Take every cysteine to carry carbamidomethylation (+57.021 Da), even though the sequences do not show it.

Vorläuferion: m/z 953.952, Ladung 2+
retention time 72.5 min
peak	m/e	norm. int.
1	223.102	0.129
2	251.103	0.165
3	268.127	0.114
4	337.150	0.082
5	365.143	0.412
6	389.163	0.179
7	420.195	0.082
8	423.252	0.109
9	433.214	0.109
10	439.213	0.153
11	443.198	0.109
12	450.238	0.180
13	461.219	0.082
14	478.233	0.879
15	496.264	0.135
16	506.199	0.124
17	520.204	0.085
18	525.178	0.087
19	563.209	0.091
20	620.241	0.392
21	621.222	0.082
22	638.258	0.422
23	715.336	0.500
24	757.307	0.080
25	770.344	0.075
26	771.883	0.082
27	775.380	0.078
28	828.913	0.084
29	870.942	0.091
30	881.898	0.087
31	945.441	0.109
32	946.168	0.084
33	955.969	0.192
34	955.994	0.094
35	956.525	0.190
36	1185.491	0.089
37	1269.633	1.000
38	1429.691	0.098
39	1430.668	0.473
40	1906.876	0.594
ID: SYNLCPTDYALGLYEK (90%)
Mods: only the fixed ones | Elemental formula: C86H127N19O28S | Monoisotopic mass: 1905.8819 Da | Cleavages seen: 7 of 15 | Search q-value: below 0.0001
Marked peaks:
  251.10 b2
  337.15 a3
  365.14 b3
  439.21 y3
  450.24 a4
  478.23 b4
  620.24 b5-H2O
  621.22 b5-NH3
  638.26 b5
  715.34 y12++
  771.88 y13++
  828.91 y14++
  945.44 precursor-NH3++
  956.53 y8
  1185.49 b10
  1269.63 y11
  1429.69 y12

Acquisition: Source species: Flavobacterium johnsoniae. The sample: medium: CYE medium. Digestion protease: trypsin. MS/MS acquired on timsTOF Pro.